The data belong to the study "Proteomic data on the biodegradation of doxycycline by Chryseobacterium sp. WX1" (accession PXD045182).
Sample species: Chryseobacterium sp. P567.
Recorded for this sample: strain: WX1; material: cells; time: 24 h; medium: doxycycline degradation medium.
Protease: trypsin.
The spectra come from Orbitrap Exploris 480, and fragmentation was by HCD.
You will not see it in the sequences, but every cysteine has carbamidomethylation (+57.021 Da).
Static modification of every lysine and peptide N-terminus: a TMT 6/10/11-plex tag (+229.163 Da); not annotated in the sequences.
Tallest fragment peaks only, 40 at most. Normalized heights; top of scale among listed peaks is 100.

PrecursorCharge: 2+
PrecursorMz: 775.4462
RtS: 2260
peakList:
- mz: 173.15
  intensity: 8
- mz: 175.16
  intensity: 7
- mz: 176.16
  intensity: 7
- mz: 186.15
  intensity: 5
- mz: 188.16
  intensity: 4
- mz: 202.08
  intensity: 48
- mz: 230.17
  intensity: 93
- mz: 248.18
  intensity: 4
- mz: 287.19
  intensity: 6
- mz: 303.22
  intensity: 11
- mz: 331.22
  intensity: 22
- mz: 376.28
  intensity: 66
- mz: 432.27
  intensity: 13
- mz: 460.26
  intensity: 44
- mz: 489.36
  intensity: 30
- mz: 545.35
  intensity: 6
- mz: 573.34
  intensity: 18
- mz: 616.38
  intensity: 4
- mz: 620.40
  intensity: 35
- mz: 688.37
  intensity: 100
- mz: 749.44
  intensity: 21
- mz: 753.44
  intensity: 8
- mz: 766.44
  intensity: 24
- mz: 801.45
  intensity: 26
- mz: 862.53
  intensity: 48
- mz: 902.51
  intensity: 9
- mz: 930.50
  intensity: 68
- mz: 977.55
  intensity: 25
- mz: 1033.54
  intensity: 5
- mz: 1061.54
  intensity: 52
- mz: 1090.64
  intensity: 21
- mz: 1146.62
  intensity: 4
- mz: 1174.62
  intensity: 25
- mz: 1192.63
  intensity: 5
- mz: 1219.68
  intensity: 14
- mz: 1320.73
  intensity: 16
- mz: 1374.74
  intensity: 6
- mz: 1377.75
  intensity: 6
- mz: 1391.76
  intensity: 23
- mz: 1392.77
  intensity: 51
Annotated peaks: 376.28: y1; 489.36: y2; 620.40: y3; 749.44: y4; 862.53: y5; 977.55: y6; 1090.64: y7; 1219.68: y8; 331.22: b1; 460.26: b2; 573.34: b3; 688.37: b4; 801.45: b5; 930.50: b6; 1061.54: b7; 1174.62: b8; 303.22: a1; 432.27: a2; 545.35: a3; 902.51: a6; 1033.54: a7; 1146.62: a8; 766.44: precursor-H2O^2+; 230.17: cleaved tag
Likeliest peptide: TELDLEMIK [99%]
PTMs: only the fixed ones; Molecular formula: C63[13C]8H122N12[15N]2O21S; Theoretical neutral mass: 1548.8839 Da; Precursor error: -3.9 ppm; Share of listed intensity explained: 79%; Backbone bonds with an ion: 8 of 8; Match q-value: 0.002; Observed mass: 1548.878 Da